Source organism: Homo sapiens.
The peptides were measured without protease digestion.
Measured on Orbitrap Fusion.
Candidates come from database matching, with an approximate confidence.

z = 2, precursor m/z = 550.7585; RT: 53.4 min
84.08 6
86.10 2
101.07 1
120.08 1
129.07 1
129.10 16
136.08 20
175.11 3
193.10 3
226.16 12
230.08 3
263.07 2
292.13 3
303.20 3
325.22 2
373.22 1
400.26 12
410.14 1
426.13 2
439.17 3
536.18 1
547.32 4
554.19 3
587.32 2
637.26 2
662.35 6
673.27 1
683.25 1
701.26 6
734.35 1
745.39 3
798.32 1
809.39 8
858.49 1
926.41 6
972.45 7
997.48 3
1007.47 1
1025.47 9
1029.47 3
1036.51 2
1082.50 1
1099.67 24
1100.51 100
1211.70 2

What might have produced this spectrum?
AGYM(+15.99)DFPKVG
Confidence in the match: very high, 99%
Other possibilities: nothing close

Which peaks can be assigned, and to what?
K-NH3 immonium at 84.08, a2+ at 101.07, F immonium at 120.08, b2+ at 129.07, Y immonium at 136.08, y2+ at 175.11, b3+ at 292.13, y3+ at 303.20, internal PKV at 325.22, internal FPK at 373.22, y4+ at 400.26, internal M(+15.99)DF at 410.14, internal YM(+15.99)D at 426.13, b4+ at 439.17, b5-H2O+ at 536.18, y5+ at 547.32, b5+ at 554.19, b6-CH4SO+ at 637.26, y6+ at 662.35, a6+ at 673.27, b6-H2O+ at 683.25, b6+ at 701.26, y7-CH4SO+ at 745.39, b7+ at 798.32, y7+ at 809.39, b8+ at 926.41, y8+ at 972.45, a9+ at 997.48, b9-H2O+ at 1007.47, b9+ at 1025.47, y9+ at 1029.47, parent+ at 1100.51